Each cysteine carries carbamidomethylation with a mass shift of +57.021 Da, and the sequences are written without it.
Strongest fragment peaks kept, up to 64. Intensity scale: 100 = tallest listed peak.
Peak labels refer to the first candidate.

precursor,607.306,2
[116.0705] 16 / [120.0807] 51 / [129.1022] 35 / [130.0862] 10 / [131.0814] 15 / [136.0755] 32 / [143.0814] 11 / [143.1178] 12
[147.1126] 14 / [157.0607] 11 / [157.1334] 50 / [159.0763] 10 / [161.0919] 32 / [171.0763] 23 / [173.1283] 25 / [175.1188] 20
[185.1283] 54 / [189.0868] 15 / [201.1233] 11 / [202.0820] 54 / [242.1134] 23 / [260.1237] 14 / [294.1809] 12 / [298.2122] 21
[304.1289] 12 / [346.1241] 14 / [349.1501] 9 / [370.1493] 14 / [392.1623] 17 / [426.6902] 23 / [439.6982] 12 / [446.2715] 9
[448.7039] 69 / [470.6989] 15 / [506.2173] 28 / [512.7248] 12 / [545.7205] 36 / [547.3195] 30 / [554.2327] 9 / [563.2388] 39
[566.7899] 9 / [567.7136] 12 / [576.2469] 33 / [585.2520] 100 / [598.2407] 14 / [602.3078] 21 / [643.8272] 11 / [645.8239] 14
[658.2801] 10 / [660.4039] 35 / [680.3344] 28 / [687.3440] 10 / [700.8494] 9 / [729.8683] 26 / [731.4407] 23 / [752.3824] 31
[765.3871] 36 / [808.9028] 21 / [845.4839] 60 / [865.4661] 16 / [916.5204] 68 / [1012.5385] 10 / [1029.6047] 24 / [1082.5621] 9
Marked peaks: {"b2": 202.0820, "F immonium": 120.0807, "y1-H2O": 129.1022, "y6": 752.3824, "y7": 865.4661, "y1": 147.1126, "y2": 294.1809, "y8": 1012.5385, "y1-NH3": 130.0862, "b3": 349.1501}
Possible identities:
1. SNFLTEDLFK	more likely than not, 75%
2. anything else	less likely, 25%
Observed mass: 1212.597 Da

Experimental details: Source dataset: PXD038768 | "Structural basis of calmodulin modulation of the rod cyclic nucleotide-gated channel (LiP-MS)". The sample analysed here came from Bos taurus. Rod outer segments in LiP buffer, calmodulin titration, 5 min proteinase K or water, boiled, deoxycholate, TCEP/iodoacetamide, trypsin/Lys-C, C18 cleanup; Easy-nLC 1200 C18 120 min gradient, Orbitrap Exploris 480, 41-window DIA; pooled DDA for library. Experimental condition: material: rod outer segment membranes. Digestion: trypsin. Run on Orbitrap Exploris 480, fragmented with HCD.